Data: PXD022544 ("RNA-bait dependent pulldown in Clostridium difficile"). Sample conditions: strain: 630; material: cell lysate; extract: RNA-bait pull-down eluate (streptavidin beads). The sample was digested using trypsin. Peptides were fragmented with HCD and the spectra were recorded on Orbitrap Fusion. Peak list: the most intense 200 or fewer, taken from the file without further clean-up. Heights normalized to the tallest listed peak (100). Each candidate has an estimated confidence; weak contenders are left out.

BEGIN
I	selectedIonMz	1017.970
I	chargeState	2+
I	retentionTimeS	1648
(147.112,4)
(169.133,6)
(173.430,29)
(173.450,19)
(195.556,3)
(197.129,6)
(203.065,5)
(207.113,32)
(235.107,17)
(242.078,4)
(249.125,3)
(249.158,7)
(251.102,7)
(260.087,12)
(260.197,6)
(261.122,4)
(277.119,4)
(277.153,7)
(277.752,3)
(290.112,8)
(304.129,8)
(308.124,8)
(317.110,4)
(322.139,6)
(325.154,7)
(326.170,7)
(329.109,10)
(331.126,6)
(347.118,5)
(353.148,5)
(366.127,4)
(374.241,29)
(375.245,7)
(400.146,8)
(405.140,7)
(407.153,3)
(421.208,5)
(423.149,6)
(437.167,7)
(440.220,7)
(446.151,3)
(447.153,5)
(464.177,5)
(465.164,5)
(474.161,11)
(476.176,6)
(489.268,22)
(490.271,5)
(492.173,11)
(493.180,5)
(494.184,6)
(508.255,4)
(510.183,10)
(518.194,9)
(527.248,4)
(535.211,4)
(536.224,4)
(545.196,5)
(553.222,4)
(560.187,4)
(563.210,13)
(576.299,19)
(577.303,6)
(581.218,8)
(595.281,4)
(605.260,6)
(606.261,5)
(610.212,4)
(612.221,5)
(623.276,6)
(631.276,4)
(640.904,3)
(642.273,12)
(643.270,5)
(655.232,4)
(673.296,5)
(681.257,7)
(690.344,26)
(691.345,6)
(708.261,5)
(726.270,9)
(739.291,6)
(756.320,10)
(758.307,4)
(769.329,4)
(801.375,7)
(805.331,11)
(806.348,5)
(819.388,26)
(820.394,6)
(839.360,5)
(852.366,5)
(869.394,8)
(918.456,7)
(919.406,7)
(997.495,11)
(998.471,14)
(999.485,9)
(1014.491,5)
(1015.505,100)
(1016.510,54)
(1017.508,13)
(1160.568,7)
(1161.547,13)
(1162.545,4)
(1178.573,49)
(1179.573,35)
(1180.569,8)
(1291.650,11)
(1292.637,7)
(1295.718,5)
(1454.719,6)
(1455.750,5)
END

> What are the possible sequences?
#1 AYSDGSYIYPVENSN[+0.9840]NIK | confident

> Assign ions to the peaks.
147.112 is y1; 169.133 is int PV-CO; 197.129 is int PV; 203.065 is int SD; 207.113 is a2; 235.107 is b2; 242.078 is int SDG-H2O; 249.158 is int YI-CO; 251.102 is int YS; 260.087 is int SDG; 260.197 is y2; 261.122 is int YP; 277.153 is int YI; 290.112 is int GSY-H2O; 304.129 is b3-H2O; 308.124 is int GSY; 317.110 is int NSN[+0.9840]; 322.139 is b3; 326.170 is int PVE; 331.126 is int ENS; 347.118 is int SDGS; 366.127 is int YSD; 374.241 is y3; 375.245 is y3 13C; 421.208 is int GSYI; 423.149 is int YSDG; 437.167 is b4; 440.220 is int YIY; 446.151 is int ENSN[+0.9840]; 476.176 is b5-H2O; 489.268 is y4; 490.271 is y4 13C; 494.184 is b5; 508.255 is y9²⁺; 527.248 is int SYIY; 553.222 is a6; 563.210 is b6-H2O; 576.299 is y5; 577.303 is y5 13C; 581.218 is b6; 642.273 is int PVENSN[+0.9840]; 690.344 is y6; 691.345 is y6 13C; 726.270 is b7-H2O; 801.375 is y7-H2O; 819.388 is y7; 820.394 is y7 13C; 839.360 is b8-H2O; 918.456 is y8; 997.495 is y9-H2O; 998.471 is y9-NH3; 1015.505 is y9; 1016.510 is y9 13C; 1017.508 is y9 13C2; 1160.568 is y10-H2O; 1161.547 is y10-NH3; 1162.545 is y10-NH3 13C; 1178.573 is y10; 1179.573 is y10 13C; 1180.569 is y10 13C2; 1291.650 is y11; 1454.719 is y12